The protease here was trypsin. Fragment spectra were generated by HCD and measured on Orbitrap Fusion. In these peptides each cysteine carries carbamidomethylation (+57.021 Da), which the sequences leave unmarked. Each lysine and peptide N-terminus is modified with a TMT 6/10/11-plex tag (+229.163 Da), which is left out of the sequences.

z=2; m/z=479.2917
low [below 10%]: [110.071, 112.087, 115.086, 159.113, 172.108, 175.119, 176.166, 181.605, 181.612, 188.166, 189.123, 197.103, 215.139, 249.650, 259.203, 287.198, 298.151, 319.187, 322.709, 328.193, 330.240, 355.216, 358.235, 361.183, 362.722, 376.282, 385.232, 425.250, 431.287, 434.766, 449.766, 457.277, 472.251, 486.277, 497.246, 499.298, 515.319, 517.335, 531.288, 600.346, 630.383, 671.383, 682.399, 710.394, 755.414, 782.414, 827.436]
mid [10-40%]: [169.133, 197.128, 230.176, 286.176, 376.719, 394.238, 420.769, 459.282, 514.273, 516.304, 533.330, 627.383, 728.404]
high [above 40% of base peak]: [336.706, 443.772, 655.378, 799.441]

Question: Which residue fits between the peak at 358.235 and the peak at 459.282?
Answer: Here the gap is 101.047, a match for threonine (T) with its residue mass of 101.048.

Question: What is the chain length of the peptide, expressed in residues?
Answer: Length: 8 residues.

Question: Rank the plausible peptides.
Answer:
1. GATGRPVA - 99%

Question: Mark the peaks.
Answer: 112.087 [Imm-R-NH3], 189.123 [y(2)], 259.203 [a(1)], 286.176 [y(3)], 287.198 [b(1)], 328.193 [b(5)-NH3(2+)], 330.240 [a(2)], 336.706 [b(5)(2+)], 358.235 [b(2)], 376.719 [b(6)-NH3(2+)], 385.232 [b(6)(2+)], 425.250 [y(4)-NH3], 431.287 [a(3)], 434.766 [b(7)(2+)], 459.282 [b(3)], 499.298 [y(5)], 516.304 [b(4)], 600.346 [y(6)], 655.378 [b(5)-NH3], 671.383 [y(7)]

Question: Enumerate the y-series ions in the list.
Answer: y2, y3, y5, y6 and y7.